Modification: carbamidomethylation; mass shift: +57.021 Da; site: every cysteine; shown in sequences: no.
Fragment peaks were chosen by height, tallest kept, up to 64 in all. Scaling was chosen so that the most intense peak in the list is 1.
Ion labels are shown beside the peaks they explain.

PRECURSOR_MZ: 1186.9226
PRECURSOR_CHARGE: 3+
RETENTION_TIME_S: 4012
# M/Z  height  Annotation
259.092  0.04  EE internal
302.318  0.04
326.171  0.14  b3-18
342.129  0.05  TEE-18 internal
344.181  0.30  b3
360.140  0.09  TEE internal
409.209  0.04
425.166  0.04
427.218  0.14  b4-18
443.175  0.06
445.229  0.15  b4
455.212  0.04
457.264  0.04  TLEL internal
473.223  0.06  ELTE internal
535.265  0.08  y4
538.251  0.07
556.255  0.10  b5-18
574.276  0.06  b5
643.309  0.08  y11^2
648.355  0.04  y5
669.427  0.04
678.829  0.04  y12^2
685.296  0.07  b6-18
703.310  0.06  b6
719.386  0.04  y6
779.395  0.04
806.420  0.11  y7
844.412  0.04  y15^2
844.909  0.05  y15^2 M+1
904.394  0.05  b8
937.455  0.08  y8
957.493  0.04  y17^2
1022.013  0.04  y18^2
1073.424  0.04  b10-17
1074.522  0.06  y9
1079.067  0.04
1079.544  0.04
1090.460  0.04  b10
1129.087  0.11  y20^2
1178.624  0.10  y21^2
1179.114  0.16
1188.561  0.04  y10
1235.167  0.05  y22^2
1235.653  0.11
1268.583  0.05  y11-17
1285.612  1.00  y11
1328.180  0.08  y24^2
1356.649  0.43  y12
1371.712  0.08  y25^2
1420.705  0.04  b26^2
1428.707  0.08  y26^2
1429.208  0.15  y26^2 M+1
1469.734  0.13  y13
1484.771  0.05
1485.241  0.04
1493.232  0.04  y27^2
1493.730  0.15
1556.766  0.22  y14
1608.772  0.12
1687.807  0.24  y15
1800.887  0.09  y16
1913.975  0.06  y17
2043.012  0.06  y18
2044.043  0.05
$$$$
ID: TELTEENSGEIVTLELIMSLAPNHMSAICTVR
Estimated confidence: very high
Runners-up: none close
Formula: C150H252N40O53S3 | Calculated mass: 3557.7416 Da | Precursor mass error: +1.2 ppm | Intensity explained: 82% | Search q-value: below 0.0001 | From protein: GTA-1/SAM domain protein (QR46_0135, A0A132P0J8) | Species: Giardia duodenalis | Neutral mass: 3557.746 Da

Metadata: This sample is of Giardia duodenalis assemblage B origin. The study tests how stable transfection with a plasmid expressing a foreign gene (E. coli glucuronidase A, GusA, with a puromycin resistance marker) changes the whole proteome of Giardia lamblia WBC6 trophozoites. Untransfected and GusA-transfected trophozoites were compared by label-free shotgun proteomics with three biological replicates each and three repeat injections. Recorded for this sample: strain: WBC6; material: trophozoites; genotype: wild type (untransfected); medium: modified TYI-S-33. Proteolysis was carried out with trypsin. MS/MS on Q Exactive HF, fragmentation by HCD.